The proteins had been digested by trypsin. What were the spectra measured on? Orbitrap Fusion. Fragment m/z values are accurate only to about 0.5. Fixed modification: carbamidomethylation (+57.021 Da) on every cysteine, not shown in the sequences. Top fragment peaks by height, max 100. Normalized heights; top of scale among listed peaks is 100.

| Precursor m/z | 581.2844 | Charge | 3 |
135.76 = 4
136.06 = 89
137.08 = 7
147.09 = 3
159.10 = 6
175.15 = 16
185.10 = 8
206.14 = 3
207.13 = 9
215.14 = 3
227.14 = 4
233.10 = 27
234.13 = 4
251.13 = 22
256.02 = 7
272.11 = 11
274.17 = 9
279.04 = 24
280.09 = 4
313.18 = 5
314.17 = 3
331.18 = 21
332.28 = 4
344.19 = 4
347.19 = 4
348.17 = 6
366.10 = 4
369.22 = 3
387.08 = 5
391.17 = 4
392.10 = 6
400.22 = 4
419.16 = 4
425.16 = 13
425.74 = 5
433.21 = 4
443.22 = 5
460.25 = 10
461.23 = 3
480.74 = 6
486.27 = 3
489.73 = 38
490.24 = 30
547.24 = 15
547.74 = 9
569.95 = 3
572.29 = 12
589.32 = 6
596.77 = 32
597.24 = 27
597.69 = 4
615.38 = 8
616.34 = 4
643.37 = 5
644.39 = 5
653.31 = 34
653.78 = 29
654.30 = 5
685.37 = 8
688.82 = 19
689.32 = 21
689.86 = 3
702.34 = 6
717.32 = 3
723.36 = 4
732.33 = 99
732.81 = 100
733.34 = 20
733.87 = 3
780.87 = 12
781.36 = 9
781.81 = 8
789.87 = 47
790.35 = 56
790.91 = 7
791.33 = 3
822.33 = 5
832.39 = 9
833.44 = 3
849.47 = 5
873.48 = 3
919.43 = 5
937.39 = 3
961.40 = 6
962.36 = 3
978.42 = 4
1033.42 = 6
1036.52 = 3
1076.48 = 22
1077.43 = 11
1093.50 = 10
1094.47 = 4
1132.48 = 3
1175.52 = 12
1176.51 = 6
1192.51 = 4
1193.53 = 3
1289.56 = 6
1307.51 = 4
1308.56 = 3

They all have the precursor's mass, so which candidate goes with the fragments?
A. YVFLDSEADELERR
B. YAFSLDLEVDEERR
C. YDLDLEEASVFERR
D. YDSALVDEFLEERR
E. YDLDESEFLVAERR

D fits best. How many b and y ions does each candidate match? 5 for A, 5 for B, 9 for C, 19 for D and 8 for E.

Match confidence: confident
Fragment assignments:
136.06,immonium Y
175.15,y1
251.13,a2
279.04,b2
313.18,y2-18
331.18,y2
348.17,b3-18
366.10,b3
419.16,b4-18
425.16,y6(2+)
443.22,y3-17
460.25,y3
461.23,y3 M+1
489.73,y7(2+)
547.24,y8(2+)
572.29,y4-17
589.32,y4
596.77,y9(2+)
653.31,y10(2+)
685.37,y5-17
689.32,y11(2+)
702.34,y5
732.81,y12(2+)
780.87,y13-18(2+)
790.35,y13(2+)
832.39,y6-17
833.44,y6-17 M+1
849.47,y6
978.42,y7
1076.48,y8-17
1077.43,y8-17 M+1
1093.50,y8
1094.47,y8 M+1
1175.52,y9-17
1176.51,y9-17 M+1
1192.51,y9
1193.53,y9 M+1